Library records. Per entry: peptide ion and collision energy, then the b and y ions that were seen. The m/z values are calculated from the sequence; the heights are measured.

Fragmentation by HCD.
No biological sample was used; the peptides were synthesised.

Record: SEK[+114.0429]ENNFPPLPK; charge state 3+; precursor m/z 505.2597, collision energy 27
147.11		30 y1
217.08		80 b2
244.17		160 y2
276.18		150 y5(2+)
349.72		20 y6(2+)
357.25		20 y3
408.68		50 b6(2+)
454.30		180 y4
459.22		30 b3
482.21		40 b7(2+)
551.36		999 y5
588.26		30 b4
649.35		50 y10(2+)
698.42		70 y6
702.31		40 b5
812.47		10 y7
816.35		130 b6
963.42		20 b7

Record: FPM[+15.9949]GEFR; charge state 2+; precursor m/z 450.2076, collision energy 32
175.12		40 y1
245.13		40 b2
322.19		180 y2
376.67		999 y6(2+)
451.23		20 y3
508.25		330 y4
655.29		260 y5
752.34		70 y6

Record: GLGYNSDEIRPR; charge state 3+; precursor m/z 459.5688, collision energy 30
171.11		80 b2
175.12		20 y1
228.13		20 b3
271.18		50 y4(2+)
272.17		30 y2
335.70		80 y5(2+)
436.73		40 y7(2+)
493.75		180 y8(2+)
541.36		20 y4
575.29		110 y9(2+)
603.80		999 y10(2+)
670.40		10 y5

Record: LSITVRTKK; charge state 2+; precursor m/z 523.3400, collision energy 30
147.11		809 y1
201.12		509 b2
275.21		90 y2
366.74		50 y6(2+)
376.26		40 y3
415.26		70 b4
423.28		719 y7(2+)
450.29		440 b8(2+)
466.80		779 y8(2+)
532.36		140 y4
631.42		260 y5
732.47		999 y6
771.47		70 b7
845.56		440 y7
899.57		579 b8
932.59		310 y8

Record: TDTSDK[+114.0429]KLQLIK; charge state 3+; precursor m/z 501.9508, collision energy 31
147.11		280 y1
187.14		160 y3(2+)
217.08		400 b2
260.20		150 y2
318.13		30 b3
373.28		70 y3
492.83		260 y7(2+)
501.34		60 y4
502.26		100 b8(2+)
550.35		130 y8(2+)
566.29		20 b9(2+)
593.86		320 y9(2+)
614.42		80 y5
644.39		999 y10(2+)
679.37		30 b11(2+)
701.90		420 y11(2+)
742.52		60 y6
1099.68		20 y8

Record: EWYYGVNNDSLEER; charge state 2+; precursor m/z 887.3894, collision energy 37
175.12		480 y1
304.16		539 y2
316.13		829 b2
433.20		210 y3
479.19		80 b3
546.29		110 y4
633.32		999 y5
699.28		20 b5
748.35		170 y6
862.39		190 y7
976.43		599 y8
1075.50		180 y9
1132.52		879 y10
1295.59		500 y11
1458.65		200 y12

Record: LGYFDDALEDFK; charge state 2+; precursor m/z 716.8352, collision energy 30
147.11		100 y1
171.11		150 b2
294.18		300 y2
334.18		390 b3
409.21		160 y3
481.24		20 b4
538.25		240 y4
550.25		40 y9(2+)
596.27		30 b5
631.78		50 y10(2+)
651.33		180 y5
711.30		20 b6
722.37		270 y6
782.34		40 b7
837.40		370 y7
895.42		20 b8
952.43		999 y8
1099.49		919 y9
1139.49		20 b10
1262.56		170 y10
1319.58		380 y11